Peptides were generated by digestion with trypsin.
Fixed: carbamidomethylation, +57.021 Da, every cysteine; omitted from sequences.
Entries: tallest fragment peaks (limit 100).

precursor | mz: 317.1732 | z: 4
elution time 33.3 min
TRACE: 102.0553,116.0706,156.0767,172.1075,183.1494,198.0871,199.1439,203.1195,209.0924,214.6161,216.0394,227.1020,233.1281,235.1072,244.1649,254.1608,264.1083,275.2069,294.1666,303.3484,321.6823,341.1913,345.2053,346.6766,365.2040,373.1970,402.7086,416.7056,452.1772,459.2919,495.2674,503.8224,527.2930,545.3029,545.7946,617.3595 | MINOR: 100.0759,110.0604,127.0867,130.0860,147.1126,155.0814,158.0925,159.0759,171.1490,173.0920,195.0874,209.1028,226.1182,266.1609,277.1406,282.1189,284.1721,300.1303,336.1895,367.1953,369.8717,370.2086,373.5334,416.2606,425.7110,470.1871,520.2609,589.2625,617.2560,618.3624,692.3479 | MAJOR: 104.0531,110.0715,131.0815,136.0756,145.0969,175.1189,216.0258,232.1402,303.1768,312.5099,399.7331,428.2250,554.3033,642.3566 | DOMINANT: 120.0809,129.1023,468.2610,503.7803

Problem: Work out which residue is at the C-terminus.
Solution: R, arginine.

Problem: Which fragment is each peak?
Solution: 102.0553 [immonium E], 110.0715 [immonium H], 131.0815 [a2], 145.0969 [internal AT-CO], 155.0814 [internal AT-H2O], 158.0925 [y1-NH3], 159.0759 [b2], 173.0920 [internal AT], 175.1189 [y1], 209.0924 [internal PE-H2O], 209.1028 [internal AH], 227.1020 [internal PE], 232.1402 [y2], 254.1608 [internal RP], 294.1666 [internal HR], 303.1768 [y3], 312.5099 [y8^3], 321.6823 [y6^2], 336.1895 [y9^3], 365.2040 [internal AHR], 369.8717 [y10^3], 370.2086 [y10^3 isotope], 399.7331 [y7^2], 416.2606 [y4], 416.7056 [b8-H2O^2], 425.7110 [b8^2], 468.2610 [y8^2], 495.2674 [y9-NH3^2], 503.7803 [y9^2], 520.2609 [internal HRPE], 527.2930 [y5-H2O], 545.3029 [y5], 545.7946 [y10-NH3^2], 554.3033 [y10^2], 642.3566 [y6]

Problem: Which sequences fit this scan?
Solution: SATAHRPELAGR
Estimated confidence: secure

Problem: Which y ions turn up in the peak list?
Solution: y1, y2, y3, y4, y5, y6, y7, y8, y9 and y10.

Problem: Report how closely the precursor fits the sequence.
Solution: The error is 0.0 ppm, given a calculated m/z of 317.1732.

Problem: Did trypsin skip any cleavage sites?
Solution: No site was missed.

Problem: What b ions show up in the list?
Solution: b2 and b8.